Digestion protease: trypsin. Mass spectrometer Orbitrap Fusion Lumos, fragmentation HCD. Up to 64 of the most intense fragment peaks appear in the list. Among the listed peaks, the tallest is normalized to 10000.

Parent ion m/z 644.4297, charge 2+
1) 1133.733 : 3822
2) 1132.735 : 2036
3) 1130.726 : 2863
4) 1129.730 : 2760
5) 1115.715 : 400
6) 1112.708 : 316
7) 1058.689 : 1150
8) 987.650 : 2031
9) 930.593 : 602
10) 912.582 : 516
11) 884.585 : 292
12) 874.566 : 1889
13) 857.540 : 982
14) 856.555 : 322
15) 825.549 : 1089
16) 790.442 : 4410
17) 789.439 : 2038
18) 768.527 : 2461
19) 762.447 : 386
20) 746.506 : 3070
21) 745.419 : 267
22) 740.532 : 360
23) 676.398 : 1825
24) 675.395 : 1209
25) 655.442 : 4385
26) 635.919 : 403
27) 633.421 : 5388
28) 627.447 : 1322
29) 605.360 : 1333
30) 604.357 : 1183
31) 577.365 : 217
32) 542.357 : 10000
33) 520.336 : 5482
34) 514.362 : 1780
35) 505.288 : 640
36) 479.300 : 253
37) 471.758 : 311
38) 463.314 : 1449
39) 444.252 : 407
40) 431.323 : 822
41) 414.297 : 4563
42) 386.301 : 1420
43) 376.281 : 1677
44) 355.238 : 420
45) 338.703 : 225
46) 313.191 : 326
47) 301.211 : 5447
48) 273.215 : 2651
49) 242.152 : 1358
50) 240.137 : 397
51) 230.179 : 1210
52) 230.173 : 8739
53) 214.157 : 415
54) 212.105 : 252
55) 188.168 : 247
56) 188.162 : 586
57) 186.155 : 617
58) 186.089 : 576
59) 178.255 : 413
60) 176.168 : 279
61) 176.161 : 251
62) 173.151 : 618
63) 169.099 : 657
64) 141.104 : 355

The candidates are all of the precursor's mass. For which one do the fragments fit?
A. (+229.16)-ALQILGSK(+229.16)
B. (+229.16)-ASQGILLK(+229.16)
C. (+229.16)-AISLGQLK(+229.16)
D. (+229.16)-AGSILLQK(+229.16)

A

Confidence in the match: confident
Annotated peaks: {"y1": 376.28, "y2": 463.31, "y3": 520.34, "y4": 633.42, "y5": 746.51, "y6": 874.57, "y7": 987.65, "b1": 301.21, "b2": 414.30, "b3": 542.36, "b4": 655.44, "b5": 768.53, "b6": 825.55, "b7": 912.58, "y6-H2O": 856.56, "y6-NH3": 857.54, "a1": 273.22, "a2": 386.30, "a3": 514.36, "a4": 627.45, "a5": 740.53, "a7": 884.59, "p-NH3++": 635.92, "LQ-CO internal": 214.16, "LQ internal": 242.15, "LQI internal": 355.24, "intact tag": 230.17}